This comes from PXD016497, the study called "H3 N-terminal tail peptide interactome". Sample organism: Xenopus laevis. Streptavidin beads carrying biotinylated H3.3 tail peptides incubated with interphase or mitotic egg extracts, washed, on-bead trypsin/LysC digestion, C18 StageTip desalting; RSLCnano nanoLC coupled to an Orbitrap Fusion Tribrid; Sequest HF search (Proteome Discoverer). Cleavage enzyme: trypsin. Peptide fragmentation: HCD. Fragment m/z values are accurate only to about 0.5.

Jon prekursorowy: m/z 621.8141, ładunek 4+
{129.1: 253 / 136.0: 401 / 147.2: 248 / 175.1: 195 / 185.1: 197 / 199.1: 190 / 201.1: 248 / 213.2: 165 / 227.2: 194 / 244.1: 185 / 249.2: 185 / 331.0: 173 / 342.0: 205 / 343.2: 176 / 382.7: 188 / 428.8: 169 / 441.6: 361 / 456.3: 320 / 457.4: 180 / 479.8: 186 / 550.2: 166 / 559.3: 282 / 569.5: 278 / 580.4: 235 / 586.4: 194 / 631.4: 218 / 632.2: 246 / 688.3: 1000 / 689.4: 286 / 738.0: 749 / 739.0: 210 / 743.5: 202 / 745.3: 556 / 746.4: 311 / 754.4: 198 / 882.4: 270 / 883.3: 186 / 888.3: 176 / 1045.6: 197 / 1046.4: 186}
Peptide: LDINLLDNVVNCLYHGEGAQQR
Assignment confidence: high
Chemical formula: C106H170N32O35S
Monoisotopic mass: 2483.2227 Da
Mass error: +1.8 ppm
Ions assigned: y1 +R at 175.1 | y5 at 559.3 | y6 +E at 688.3 | y7 +G at 745.3 | y8 +H at 882.4 | y8 2+ at 441.6 | y9 +Y at 1045.6 | y11 2+ +CL at 631.4 | y13 2+ +VN at 738.0 | b4 at 456.3 | b5 +L at 569.5 | a2 at 201.1 | b3 or b6 2+ at 342.0 | imm. Y at 136.0 | y6 M+1 at 689.4 | y7 M+1 at 746.4 | y8 M+1 at 883.3